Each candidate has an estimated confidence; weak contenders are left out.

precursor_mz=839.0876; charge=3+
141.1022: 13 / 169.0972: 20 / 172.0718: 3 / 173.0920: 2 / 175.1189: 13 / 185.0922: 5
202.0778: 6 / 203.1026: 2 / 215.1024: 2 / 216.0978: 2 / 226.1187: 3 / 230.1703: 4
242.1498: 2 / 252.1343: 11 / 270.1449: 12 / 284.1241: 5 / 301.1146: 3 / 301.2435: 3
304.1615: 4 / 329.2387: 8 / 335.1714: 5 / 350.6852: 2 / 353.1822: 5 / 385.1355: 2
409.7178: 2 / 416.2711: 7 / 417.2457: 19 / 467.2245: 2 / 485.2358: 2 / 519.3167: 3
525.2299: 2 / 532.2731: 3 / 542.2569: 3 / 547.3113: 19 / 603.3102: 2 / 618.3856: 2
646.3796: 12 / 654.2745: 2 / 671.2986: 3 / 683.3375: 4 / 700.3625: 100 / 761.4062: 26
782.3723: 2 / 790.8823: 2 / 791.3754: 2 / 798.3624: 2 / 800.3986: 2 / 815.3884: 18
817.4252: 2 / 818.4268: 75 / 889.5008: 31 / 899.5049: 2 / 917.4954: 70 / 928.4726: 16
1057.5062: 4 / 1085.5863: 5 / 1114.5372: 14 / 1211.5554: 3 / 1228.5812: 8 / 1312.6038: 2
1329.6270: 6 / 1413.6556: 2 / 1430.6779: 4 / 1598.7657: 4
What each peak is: y6 = 700.3625 | b6 = 818.4268 | b7 = 917.4954 | a7 = 889.5008 | b5 = 761.4062 | int. PA = 169.0972 | y3 = 417.2457 | b3 = 547.3113 | y7 = 815.3884 | y8 = 928.4726 | y10 = 1114.5372 | y1 = 175.1189 | int. PA-28 = 141.1022 | b4 = 646.3796 | int. PAT = 270.1449 | int. PAT-18 = 252.1343 | y11 = 1228.5812 | b1 = 329.2387 | b2 = 416.2711 | y12 = 1329.6270 | int. DPA = 284.1241 | b9 = 1085.5863 | int. TT-18 = 185.0922 | y15 = 1598.7657 | tag ion = 230.1703 | y9 = 1057.5062 | y6-17 = 683.3375 | y13 = 1430.6779 | y2 = 304.1615 | a1 = 301.2435 | int. PATTNG = 542.2569 | y4 = 532.2731 | a3 = 519.3167 | int. NGE = 301.1146 | y11-17 = 1211.5554 | int. NG = 172.0718 | y5 = 603.3102 | y15-17^2 = 791.3754 | y12-17 = 1312.6038 | a4 = 618.3856 | int. VD = 215.1024 | int. PATTN = 485.2358 | y6^2 = 350.6852 | int. TN = 216.0978 | y7-17 = 798.3624 | y13-17 = 1413.6556 | y15-18^2 = 790.8823 | int. AT = 173.0920 | int. TT = 203.1026
Matches:
  [TMT6plex]-VSMVDGVPATTNGEIDPADLER | confident, 99%
Mods: a TMT 6/10/11-plex tag on the N-terminus; Chemical formula: C103[13C]4H176N27[15N]O39S; Monoisotopic mass: 2514.2475 Da; Precursor mass error: -2.6 ppm; Cleavages seen: 20 of 21; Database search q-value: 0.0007; Protein: TonB-dependent siderophore receptor (EU348_10515, A0A411DMP3); Residues whose order the peaks leave open: P8-A9

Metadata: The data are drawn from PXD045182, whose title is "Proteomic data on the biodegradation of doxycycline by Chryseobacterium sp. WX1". organism=Chryseobacterium sp. P567. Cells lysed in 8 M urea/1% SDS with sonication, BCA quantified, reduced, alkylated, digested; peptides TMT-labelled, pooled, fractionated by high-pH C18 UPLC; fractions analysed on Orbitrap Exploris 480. Conditions of this sample: strain: WX1; material: cells; time: 24 h; medium: doxycycline degradation medium. The digestion used trypsin. Note that the data were acquired on Orbitrap Exploris 480 with HCD fragmentation.